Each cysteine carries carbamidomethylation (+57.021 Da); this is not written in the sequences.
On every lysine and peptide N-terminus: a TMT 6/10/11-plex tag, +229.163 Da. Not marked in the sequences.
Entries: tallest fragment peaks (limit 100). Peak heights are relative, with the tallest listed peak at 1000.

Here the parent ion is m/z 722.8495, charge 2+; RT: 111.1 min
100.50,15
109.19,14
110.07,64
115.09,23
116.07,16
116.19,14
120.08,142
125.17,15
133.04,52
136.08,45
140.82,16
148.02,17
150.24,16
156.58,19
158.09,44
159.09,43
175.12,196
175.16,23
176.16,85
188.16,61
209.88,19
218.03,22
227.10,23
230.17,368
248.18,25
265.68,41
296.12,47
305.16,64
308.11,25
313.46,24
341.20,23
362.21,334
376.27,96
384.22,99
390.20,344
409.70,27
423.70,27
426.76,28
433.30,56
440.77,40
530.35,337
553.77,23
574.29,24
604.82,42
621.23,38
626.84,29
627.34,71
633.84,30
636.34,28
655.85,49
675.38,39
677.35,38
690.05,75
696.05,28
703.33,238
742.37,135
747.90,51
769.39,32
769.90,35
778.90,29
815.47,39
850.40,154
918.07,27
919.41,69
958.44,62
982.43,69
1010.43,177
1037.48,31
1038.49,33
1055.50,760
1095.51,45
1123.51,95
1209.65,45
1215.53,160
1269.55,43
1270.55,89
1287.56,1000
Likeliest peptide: CPSEFCLFR - 99%
Modified residues: only the fixed ones
Calculated mass: 1443.6842 Da
Precursor error: +0.2 ppm
Share of listed intensity explained: 50%
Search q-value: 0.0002
Source protein: Lactotransferrin (LTF, A0ABI7ZHK1)
Location: 644-652
Taxon: Felis catus
Measured neutral mass: 1443.684 Da
Assigned peaks:
1055.50: y(8)
230.17: intact tag
390.20: b(1)
362.21: a(1)
703.33: b(4)
175.12: y(1)
1010.43: b(6)
850.40: b(5)
120.08: Imm-F
742.37: y(5)
1123.51: b(7)
982.43: a(6)
305.16: y(2)-NH3
958.44: y(7)
133.04: Imm-C(cam)
1095.51: a(7)
158.09: y(1)-NH3
621.23: internal-PSEFC
1038.49: y(8)-H2O+i
1037.48: y(8)-H2O
308.11: internal-FC
574.29: b(3)

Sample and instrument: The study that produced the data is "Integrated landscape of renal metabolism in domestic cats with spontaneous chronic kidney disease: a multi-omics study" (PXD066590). Origin (species): Felis catus. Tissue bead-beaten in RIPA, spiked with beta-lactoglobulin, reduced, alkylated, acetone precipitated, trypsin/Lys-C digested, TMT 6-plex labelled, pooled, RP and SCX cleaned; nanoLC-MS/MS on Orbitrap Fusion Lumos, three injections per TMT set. Cleavage enzyme: trypsin. Tandem mass spectra were obtained on Orbitrap Fusion Lumos.